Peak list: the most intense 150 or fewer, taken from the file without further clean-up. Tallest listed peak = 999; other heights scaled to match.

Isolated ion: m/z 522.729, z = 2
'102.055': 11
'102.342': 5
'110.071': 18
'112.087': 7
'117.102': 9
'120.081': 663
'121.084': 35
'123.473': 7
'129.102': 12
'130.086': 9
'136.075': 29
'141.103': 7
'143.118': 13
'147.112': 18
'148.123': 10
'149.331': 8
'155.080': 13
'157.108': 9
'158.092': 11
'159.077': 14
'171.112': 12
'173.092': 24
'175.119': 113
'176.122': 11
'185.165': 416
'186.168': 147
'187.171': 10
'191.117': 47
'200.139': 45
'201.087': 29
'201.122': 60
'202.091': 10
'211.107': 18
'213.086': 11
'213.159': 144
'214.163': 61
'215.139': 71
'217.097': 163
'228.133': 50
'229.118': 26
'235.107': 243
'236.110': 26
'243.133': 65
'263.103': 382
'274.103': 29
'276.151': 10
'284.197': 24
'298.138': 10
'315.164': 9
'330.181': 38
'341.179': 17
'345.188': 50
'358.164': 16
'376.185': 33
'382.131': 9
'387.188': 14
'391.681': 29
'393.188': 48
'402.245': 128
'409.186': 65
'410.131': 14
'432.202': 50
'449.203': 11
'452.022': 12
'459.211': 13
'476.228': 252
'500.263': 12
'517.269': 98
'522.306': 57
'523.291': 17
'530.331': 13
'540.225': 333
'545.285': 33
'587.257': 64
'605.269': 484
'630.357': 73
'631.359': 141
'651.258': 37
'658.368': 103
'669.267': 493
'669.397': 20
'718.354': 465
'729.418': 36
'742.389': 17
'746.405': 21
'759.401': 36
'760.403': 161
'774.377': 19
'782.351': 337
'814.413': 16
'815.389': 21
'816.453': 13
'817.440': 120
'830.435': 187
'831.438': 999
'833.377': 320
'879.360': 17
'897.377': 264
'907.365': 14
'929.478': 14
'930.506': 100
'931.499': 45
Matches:
  FDIEMSM[Oxidation]R (confidence 60%)
  FDIEM[Oxidation]SMR (confidence 35%)
Observed mass: 1043.443 Da
Fragment annotation (best match): 175.12 (y1) | 409.19 (y3) | 540.23 (y4) | 669.27 (y5) | 782.35 (y6) | 391.68 (y6^2+) | 897.38 (y7) | 263.10 (b2) | 376.19 (b3) | 157.11 (y1-18) | 158.09 (y1-17) | 345.19 (y3-64) | 476.23 (y4-64) | 605.27 (y5-64) | 651.26 (y5-18) | 718.35 (y6-64) | 833.38 (y7-64) | 879.36 (y7-18) | 235.11 (a2) | 102.06 (immonium E) | 112.09 (immonium R-17) | 120.08 (immonium F) | 121.08 (immonium F isotope) | 176.12 (y1 isotope) | 236.11 (a2 isotope)

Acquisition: Proteins were digested with trypsin. Spectra from Orbitrap Fusion Lumos.